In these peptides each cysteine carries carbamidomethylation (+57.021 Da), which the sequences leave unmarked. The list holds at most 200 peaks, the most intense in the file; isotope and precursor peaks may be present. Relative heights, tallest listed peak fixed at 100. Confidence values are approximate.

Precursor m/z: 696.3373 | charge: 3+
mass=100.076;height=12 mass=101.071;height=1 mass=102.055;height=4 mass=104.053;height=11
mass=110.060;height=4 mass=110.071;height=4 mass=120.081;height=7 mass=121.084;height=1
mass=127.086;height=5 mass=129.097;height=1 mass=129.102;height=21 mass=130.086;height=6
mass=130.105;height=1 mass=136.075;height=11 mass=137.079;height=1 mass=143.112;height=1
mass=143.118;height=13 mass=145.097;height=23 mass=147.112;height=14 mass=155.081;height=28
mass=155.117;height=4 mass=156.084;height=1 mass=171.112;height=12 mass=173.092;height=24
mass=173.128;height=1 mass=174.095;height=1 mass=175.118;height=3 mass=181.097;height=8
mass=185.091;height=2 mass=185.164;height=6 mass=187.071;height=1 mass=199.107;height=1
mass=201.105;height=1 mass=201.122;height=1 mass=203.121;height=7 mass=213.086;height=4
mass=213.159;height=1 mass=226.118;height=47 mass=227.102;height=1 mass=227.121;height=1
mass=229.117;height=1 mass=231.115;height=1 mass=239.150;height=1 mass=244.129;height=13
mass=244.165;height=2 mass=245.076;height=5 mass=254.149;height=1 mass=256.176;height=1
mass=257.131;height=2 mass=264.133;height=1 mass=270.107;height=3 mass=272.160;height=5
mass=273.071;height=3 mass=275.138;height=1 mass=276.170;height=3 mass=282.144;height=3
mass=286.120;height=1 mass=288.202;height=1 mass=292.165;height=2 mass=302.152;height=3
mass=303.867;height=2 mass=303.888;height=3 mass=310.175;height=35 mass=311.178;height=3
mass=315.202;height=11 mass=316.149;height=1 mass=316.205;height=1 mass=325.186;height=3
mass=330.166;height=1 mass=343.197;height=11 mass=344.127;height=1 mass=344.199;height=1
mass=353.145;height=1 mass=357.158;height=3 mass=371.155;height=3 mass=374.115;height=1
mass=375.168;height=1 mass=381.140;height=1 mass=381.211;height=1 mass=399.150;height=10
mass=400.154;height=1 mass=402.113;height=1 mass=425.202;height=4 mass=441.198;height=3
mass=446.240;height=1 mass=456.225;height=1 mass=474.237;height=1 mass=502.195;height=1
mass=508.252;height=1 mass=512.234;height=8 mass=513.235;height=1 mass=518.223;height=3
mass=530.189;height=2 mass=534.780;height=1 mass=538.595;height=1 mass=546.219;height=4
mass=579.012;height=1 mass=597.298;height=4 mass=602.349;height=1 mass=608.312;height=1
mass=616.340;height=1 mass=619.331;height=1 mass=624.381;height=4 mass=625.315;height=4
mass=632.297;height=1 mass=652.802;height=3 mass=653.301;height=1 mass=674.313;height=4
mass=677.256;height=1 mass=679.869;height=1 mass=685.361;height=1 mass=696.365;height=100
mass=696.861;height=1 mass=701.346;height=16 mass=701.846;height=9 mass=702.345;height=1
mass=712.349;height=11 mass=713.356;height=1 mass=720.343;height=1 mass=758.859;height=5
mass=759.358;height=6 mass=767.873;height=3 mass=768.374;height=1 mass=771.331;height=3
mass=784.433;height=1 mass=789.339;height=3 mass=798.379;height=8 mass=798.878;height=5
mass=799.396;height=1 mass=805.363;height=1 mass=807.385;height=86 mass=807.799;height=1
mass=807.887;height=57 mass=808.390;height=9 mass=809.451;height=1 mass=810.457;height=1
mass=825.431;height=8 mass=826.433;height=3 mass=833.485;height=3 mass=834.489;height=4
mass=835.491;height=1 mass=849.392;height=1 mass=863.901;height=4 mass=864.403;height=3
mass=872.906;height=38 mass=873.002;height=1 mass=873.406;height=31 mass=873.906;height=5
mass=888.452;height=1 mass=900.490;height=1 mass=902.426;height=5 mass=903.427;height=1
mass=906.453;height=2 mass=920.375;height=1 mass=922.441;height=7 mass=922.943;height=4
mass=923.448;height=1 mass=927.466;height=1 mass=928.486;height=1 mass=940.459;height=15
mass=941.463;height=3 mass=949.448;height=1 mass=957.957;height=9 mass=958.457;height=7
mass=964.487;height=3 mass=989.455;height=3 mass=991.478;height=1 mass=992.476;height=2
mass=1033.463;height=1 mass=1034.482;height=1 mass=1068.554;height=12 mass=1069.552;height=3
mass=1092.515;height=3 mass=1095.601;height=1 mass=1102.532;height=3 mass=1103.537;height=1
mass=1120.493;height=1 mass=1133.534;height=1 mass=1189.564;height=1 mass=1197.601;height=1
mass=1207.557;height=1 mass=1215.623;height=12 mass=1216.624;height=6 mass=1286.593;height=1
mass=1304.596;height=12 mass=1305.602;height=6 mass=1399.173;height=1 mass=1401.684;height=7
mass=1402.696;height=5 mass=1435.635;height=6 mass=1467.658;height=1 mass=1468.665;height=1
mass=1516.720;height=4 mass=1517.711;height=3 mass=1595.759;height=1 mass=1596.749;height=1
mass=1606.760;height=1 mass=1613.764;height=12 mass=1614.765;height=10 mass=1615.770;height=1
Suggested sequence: ATAVMPDGQ[Deamidated]FKDISLSDYK
Confidence: 0.95
Could also be: none
PTMs: deamidation on Q9
Matched intensity: 72%
Bonds covered: 16 of 18
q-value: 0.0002
Protein match: Peroxiredoxin-1 (PRDX1, Q06830)
Neutral mass: 2085.990 Da
Order not shown by the fragments: A1-T2, G8-Q9
Fragment ions: 807.385 y14++, 807.887 y14++ iso1, 226.118 b3-H2O+, 872.906 y15++, 310.175 y2+, 873.406 y15++ iso1, 155.081 b2-H2O+, 173.092 b2+, 145.097 a2+, 129.102 y1-H2O+, 701.346 y12++, 940.459 y8+, 147.112 y1+, 143.118 internal AV-CO, 244.129 b3+, 1068.554 y9+, 1215.623 y10+, 171.112 internal AV, 1613.764 y14+, 136.075 Imm-Y, 712.349 y6+, 315.202 a4+, 104.053 Imm-M, 343.197 b4+, 399.150 internal PDGQ[Deamidated], 1614.765 y14+ iso1, 701.846 y12++ iso1, 957.957 y17++, 808.390 y14++ iso2, 825.431 y7+, 798.379 y14-H2O++, 512.234 y4+, 120.081 Imm-F, 958.457 y17++ iso1, 1401.684 y12+, 922.441 y16++, 203.121 internal VM-CO, 759.358 y13++ iso1, 130.086 y1-NH3+, 1216.624 y10+ iso1, 272.160 internal TAV, 758.859 y13++, 873.906 y15++ iso2, 798.878 y14-H2O++ iso1, 1402.696 y12+ iso1, 425.202 y3+, 546.219 internal PDGQ[Deamidated]F, 625.315 y5+, 213.086 internal PD, 674.313 internal PDGQ[Deamidated]FK, 922.943 y16++ iso1, 1516.720 y13+, 863.901 y15-H2O++, 941.463 y8+ iso1, 864.403 y15-H2O++ iso1, 1517.711 y13+ iso1, 270.107 internal PDG, 302.152 internal AVM, 1069.552 y9+ iso1, 311.178 y2+ iso1, 325.186 b4-H2O+, 276.170 internal FK, 826.433 y7+ iso1, 185.091 internal PD-CO, 292.165 y2-H2O+, 534.780 y9++, 201.122 internal IS, 713.356 y6+ iso1, 254.149 internal TAV-H2O, 702.345 y12++ iso2, 400.154 internal PDGQ[Deamidated] iso1, 231.115 internal VM, 227.121 b3-H2O+ iso1, 608.312 y10++, 513.235 y4+ iso1, 1615.770 y14+ iso2, 1596.749 y14-H2O+ iso1, 949.448 y17-NH3++, 474.237 b5+, 456.225 b5-H2O+, 1595.759 y14-H2O+, 446.240 a5+, 344.127 internal MPD, 923.448 y16++ iso2, 344.199 b4+ iso1, 187.071 internal GQ[Deamidated], 121.084 Imm-F iso1, 174.095 b2+ iso1, 229.117 internal DI, 316.205 a4+ iso1, 156.084 b2-H2O+ iso1, 316.149 internal DIS, 1197.601 y10-H2O+, 137.079 Imm-Y iso1, 173.128 internal IS-CO, 130.105 y1-H2O+ iso1

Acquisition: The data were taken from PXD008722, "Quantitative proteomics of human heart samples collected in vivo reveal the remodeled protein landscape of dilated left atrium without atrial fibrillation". The biological material was derived from Homo sapiens. Deep label-free proteomics of cardiac biopsies taken during mitral valve surgery from patients with mitral valve regurgitation and dilated left atrium but no atrial fibrillation, comparing right atrium, left atrium and left ventricle. These runs cover only right atrial biopsies from three individuals, each pre-fractionated into 12 high-pH fractions. Sample details: material: right atrium biopsy; clinical group: mitral valve regurgitation; fraction: 11. For digestion, trypsin was used. MS instrument: Q Exactive | fragmentation: HCD.